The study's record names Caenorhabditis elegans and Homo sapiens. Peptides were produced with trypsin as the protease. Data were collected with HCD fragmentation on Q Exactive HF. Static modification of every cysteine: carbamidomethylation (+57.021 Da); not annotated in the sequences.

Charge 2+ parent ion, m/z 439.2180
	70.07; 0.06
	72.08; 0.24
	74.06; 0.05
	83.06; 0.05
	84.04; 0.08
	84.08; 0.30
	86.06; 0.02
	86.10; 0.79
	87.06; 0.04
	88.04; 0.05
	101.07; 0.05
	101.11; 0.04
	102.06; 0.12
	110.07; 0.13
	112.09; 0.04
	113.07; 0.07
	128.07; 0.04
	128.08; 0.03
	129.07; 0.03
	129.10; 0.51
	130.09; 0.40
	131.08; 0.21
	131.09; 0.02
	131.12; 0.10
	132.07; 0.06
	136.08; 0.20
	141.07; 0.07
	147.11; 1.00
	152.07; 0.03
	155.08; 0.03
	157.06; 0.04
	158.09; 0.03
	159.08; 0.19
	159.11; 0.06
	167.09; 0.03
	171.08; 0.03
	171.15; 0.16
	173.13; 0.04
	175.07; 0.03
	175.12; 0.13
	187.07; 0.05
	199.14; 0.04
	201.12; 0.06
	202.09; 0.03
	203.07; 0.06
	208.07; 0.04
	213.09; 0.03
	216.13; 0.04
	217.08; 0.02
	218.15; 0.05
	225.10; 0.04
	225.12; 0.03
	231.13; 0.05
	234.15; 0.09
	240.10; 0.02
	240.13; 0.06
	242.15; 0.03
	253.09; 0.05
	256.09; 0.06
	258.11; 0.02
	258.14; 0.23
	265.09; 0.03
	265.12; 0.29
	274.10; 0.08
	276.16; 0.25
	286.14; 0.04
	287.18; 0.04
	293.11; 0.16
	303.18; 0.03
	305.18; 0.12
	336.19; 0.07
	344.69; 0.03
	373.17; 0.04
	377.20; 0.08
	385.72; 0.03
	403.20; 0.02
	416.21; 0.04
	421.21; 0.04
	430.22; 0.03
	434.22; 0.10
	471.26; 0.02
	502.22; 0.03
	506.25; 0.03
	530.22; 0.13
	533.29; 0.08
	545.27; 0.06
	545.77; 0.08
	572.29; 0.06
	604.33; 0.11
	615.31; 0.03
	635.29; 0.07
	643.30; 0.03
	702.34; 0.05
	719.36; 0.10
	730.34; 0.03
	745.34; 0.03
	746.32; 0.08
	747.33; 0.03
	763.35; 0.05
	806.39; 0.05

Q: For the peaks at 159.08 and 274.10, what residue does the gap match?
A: Taking the difference yields 115.02, in agreement with aspartate (D), residue mass 115.03.

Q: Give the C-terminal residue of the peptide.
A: K, that is, lysine.

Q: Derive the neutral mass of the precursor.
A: 876.421 Da, i.e. (m/z − 1.00728) × 2.

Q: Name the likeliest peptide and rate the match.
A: ASDAVESAK
ID confidence: firm

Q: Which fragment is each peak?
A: 147.11 (y1), 129.10 (y1-H2O), 130.09 (y1-NH3), 84.08 (Imm-K-NH3), 72.08 (Imm-V), 258.14 (y5-H2O++), 131.08 (a2), 159.08 (b2), 305.18 (y3), 102.06 (Imm-E), 604.33 (y6), 434.22 (y4), 719.36 (y7), 533.29 (y5), 84.04 (Imm-E-H2O), 274.10 (b3), 141.07 (b2-H2O), 256.09 (b3-H2O), 201.12 (y2-NH3), 88.04 (Imm-D), 218.15 (y2), 806.39 (y8), 416.21 (y4-H2O), 286.14 (int. DAV), 373.17 (int. SDAV), 101.11 (Imm-K)